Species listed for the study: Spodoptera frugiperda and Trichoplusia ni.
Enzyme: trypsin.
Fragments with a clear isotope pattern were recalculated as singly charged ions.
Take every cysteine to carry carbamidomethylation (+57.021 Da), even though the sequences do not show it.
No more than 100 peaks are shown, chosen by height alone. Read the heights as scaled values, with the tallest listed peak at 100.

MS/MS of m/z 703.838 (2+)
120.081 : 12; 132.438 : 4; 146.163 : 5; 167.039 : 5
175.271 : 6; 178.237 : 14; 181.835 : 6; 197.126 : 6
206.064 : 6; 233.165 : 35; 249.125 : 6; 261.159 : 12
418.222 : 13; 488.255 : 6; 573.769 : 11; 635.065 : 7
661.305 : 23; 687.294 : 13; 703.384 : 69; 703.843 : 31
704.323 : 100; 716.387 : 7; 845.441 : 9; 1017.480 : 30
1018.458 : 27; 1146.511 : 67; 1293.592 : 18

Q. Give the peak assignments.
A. 716.39 -> y5; 845.44 -> y6 +E; 1017.48 -> y8 +GD; 1146.51 -> y9 +E; 573.77 -> y9++; 1293.59 -> y10 +F; 261.16 -> b2 +IF; 233.17 -> a2; 703.84 -> precursor++; 120.08 -> imm. F

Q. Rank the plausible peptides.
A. IFEGDEEFHRK, 0.99

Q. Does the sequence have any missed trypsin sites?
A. The sequence shows 1: after R10.

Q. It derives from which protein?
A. Uncharacterized protein LOC113498285 (LOC113498285, A0A7E5W162, Trichoplusia ni), residues 279 to 289.

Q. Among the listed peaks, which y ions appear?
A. y5, y6, y8, y9 and y10.

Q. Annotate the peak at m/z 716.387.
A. The peak at m/z 716.387 is y5: the last 5 residues (EFHRK), charge 1+.